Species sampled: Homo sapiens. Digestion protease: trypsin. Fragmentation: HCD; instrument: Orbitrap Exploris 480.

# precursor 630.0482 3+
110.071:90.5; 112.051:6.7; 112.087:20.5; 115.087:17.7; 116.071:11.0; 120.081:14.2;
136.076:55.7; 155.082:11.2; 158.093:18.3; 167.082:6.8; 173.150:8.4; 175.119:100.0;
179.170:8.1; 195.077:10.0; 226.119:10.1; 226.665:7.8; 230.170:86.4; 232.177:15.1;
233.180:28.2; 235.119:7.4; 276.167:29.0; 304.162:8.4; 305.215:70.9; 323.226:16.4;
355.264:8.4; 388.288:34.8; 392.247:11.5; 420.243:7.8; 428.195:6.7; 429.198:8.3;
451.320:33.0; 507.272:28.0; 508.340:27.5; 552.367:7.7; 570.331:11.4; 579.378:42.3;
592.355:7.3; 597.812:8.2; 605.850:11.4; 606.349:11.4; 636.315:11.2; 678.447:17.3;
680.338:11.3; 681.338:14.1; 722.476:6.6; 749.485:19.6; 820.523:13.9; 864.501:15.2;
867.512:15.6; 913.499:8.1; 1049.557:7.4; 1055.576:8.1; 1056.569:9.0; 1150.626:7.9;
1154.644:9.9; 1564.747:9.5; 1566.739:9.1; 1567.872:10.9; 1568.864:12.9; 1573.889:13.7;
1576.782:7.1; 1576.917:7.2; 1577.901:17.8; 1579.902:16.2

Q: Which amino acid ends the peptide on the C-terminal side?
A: Lysine, i.e. K.

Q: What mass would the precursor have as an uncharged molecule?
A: Computed: 1887.123 Da. Method: (m/z − 1.00728) × 3.

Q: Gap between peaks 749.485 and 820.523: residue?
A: The step is 71.038; alanine (A) has residue mass 71.037 and matches it.

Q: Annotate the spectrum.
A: 305.215 intact tag, 579.378 y3, 451.320 y1, 507.272 b2, 508.340 y2, 749.485 y5, 678.447 y4, 820.523 y6, 392.247 b1, 570.331 b5^2+, 606.349 b6^2+ isotope, 605.850 b6^2+, 636.315 b3

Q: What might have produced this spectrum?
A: {"[TMTpro]-SDEK[TMTpro]AAVAGK[TMTpro]": "99%"}

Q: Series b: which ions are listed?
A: b1, b2, b3, b5 and b6.